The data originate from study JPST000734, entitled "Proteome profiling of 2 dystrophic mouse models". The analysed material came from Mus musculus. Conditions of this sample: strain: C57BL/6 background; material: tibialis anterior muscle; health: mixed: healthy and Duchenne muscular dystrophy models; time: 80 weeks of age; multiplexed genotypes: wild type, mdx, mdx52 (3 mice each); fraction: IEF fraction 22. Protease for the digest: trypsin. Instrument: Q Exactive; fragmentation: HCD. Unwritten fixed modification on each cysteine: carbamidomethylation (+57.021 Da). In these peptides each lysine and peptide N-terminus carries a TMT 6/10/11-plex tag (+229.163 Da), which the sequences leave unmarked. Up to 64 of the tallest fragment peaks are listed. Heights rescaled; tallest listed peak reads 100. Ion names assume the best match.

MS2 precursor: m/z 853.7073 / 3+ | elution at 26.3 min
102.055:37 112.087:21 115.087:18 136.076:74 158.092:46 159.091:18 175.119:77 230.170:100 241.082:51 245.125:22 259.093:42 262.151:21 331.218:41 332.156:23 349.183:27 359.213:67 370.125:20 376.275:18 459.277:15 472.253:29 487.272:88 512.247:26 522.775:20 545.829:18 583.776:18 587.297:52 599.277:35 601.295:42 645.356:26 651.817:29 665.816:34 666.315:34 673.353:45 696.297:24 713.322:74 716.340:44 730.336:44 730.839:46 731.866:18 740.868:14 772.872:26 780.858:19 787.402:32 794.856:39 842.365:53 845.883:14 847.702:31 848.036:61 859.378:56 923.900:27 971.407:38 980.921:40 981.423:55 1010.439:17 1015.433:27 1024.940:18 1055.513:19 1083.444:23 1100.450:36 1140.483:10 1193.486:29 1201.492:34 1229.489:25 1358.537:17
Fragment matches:
- 175.119: y1
- 262.151: y2
- 349.183: y3
- 512.247: y4
- 599.277: y5
- 713.322: y6
- 842.365: y7
- 971.407: y8
- 1100.450: y9
- 1229.489: y10
- 1358.537: y11
- 359.213: b1
- 487.272: b2
- 673.353: b3
- 787.402: b4
- 472.253: b5²⁺
- 601.295: b7²⁺
- 665.816: b8²⁺
- 730.336: b9²⁺
- 794.856: b10²⁺
- 859.378: b11²⁺
- 923.900: b12²⁺
- 980.921: b13²⁺
- 158.092: y1-NH3
- 245.125: y2-NH3
- 332.156: y3-NH3
- 696.297: y6-NH3
- 1055.513: b6-NH3
- 1015.433: b14-H2O²⁺
- 1140.483: b16-H2O²⁺
- 331.218: a1
- 459.277: a2
- 645.356: a3
- 847.702: precursor-H2O³⁺
- 848.036: precursor-NH3³⁺
- 241.082: internal-EE-H2O
- 259.093: internal-EE
- 102.055: imm(E)
- 112.087: imm(R-NH3)
- 136.076: imm(Y)
- 159.091: imm(W)
- 230.170: whole tag
- 666.315: b8²⁺ isotope
- 730.839: b9²⁺ isotope
- 981.423: b13²⁺ isotope
Top candidate: EQWNREEEEEEENSYSSR (secure)
PTMs: only the fixed ones; Chemical formula: C102[13C]4H156N29[15N]O44; Mass error: +0.2 ppm; Share of listed intensity explained: 80%; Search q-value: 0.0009; From protein: Serine/threonine/tyrosine-interacting-like protein 2 (Styxl2, Q148W8); Taxon: Mus musculus; Measured neutral mass: 2558.100 Da; Residues whose order the peaks leave open: none